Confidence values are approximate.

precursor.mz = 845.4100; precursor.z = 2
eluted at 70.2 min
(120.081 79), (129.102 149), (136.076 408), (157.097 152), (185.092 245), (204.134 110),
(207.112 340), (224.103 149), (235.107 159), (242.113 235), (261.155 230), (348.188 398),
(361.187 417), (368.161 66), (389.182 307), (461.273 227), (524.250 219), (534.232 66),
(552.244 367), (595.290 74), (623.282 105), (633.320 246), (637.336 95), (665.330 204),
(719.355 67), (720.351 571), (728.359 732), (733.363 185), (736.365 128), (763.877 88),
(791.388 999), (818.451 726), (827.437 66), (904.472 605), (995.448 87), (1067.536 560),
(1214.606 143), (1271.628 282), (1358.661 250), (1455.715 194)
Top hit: unknown
Observed mass: 1688.805 Da

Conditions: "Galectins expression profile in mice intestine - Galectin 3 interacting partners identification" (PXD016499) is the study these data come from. Source organism: Mus musculus. Sample details: strain: C57BL/6; material: jejunum enterocytes. Proteins were subjected to digestion with trypsin. Dissociation method: HCD.